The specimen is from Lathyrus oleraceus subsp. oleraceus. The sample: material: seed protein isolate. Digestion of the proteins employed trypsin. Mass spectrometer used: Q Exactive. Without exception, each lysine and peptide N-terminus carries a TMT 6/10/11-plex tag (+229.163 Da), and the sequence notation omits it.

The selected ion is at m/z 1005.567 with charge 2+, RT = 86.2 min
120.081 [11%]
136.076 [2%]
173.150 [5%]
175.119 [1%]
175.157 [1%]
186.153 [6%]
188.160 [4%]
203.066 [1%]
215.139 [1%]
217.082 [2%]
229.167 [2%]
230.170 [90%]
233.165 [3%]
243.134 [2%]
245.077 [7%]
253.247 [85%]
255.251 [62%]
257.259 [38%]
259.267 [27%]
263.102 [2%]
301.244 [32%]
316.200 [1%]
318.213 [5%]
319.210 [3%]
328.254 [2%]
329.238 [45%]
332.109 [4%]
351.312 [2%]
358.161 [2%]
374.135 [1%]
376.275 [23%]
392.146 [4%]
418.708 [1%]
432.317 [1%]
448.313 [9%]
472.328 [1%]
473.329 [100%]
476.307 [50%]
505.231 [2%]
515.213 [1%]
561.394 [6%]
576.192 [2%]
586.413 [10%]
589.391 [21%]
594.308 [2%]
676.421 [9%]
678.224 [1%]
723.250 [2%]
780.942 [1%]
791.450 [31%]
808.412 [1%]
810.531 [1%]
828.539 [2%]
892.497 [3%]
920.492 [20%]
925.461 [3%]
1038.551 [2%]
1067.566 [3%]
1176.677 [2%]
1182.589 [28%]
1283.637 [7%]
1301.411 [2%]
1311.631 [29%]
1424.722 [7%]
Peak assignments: 376.275 -> y1; 473.329 -> y2; 586.413 -> y3; 828.539 -> y5; 329.238 -> b1; 476.307 -> b2; 589.391 -> b3; 676.421 -> b4; 791.450 -> b5; 920.492 -> b6; 1067.566 -> b7; 1182.589 -> b8; 1311.631 -> b9; 1424.722 -> b10; 810.531 -> y5-H2O; 301.244 -> a1; 448.313 -> a2; 561.394 -> a3; 892.497 -> a6; 1283.637 -> a9; 203.066 -> SD internal; 215.139 -> EL-CO internal; 217.082 -> DE-CO internal; 243.134 -> EL internal; 245.077 -> DE internal; 263.102 -> FD internal; 332.109 -> SDE internal; 358.161 -> DEL internal; 374.135 -> DEF-H2O internal; 392.146 -> DEF internal; 505.231 -> FDEL internal; 120.081 -> immonium F; 230.170 -> cleaved tag
Candidate peptides: {"VFISDEFDELLPK": 0.99}
Elemental formula: C89[13C]8H150N16[15N]2O27 | Share of listed intensity explained: 67% | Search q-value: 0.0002